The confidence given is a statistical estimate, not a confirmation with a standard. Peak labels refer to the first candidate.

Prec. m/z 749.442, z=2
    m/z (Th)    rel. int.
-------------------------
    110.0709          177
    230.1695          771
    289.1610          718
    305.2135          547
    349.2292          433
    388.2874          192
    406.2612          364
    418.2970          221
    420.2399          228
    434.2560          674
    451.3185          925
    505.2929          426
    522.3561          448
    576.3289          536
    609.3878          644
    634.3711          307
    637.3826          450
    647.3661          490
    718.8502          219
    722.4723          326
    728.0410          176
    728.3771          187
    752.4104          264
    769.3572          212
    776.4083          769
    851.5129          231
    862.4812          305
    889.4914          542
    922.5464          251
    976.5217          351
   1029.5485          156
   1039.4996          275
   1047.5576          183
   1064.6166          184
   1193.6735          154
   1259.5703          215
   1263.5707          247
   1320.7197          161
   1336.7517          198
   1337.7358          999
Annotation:
| m/z | ion |
|---|---|
| 451.3185 | y_1 +K(+304.21) |
| 522.3561 | y_2 +A |
| 609.3878 | y_3 +S |
| 722.4723 | y_4 +L |
| 851.5129 | y_5 +E |
| 922.5464 | y_6 +A |
| 1064.6166 | y_8 +AA |
| 434.2560 | b_1 +(+304.21)-E |
| 505.2929 | b_2 +A |
| 576.3289 | b_3 +A |
| 647.3661 | b_4 +A |
| 776.4083 | b_5 +E |
| 889.4914 | b_6 +L |
| 976.5217 | b_7 +S |
| 1047.5576 | b_8 +A |
| 1029.5485 | b_8-H2O |
| 406.2612 | a_1 |
| 305.2135 | intact tag |
Sequence: (+304.21)-EAAAELSAK(+304.21)
ID confidence: confident, 99%
Molecular formula: C53[13C]14H114N12[15N]4O21
Monoisotopic mass: 1496.8696 Da
Share of listed intensity explained: 53%
Bond coverage: 8 of 8
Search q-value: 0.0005
Species: Mus musculus
Precursor neutral mass: 1496.869 Da

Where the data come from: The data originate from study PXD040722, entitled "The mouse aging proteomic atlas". The sample originates from Mus musculus. Sample conditions: strain: C57BL/6J; genotype: wild type; mixed in run: ages 6, 15, 24 and 30 months. The digesting enzyme was trypsin. What were the spectra measured on? Orbitrap Fusion Lumos.